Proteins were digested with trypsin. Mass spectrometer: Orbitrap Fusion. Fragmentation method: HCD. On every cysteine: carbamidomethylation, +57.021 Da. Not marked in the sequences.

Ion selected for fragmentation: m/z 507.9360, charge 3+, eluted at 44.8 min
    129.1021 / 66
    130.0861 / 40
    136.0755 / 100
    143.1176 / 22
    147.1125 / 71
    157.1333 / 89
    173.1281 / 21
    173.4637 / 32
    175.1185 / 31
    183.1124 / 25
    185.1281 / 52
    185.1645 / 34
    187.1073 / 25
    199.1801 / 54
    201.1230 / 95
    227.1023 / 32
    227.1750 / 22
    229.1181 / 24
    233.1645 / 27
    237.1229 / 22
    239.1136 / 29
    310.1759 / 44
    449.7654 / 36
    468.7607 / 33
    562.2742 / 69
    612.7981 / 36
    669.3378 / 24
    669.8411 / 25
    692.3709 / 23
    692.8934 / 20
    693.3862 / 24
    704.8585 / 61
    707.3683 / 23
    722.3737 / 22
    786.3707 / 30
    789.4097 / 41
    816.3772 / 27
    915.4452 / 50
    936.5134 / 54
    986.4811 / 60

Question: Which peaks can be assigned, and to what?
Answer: y1 +K at 147.1125 | y2 +Y at 310.1759 | y6 at 816.3772 | y7 +V at 915.4452 | y8 +A at 986.4811 | y9++ +H at 562.2742 | y10++ +T at 612.7981 | y11++ +I at 669.3378 | y12++ +A at 704.8585 | b2 +IA at 185.1281 | y1-H2O at 129.1021 | y1-NH3 at 130.0861 | a2 at 157.1333 | internal-VE-CO at 201.1230 | internal-VE at 229.1181 | internal-TH at 239.1136 | imm Y at 136.0755 | y11++ isotope at 669.8411

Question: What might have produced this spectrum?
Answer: IAITHAVEETFYK - very strong, 99%

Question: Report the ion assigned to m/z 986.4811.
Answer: Ion y8 is the peak at m/z 986.4811: the last 8 residues (AVEETFYK), charge 1+.

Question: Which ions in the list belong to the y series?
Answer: y1, y2, y6, y7, y8, y9, y10, y11 and y12.

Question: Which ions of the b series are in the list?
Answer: b2.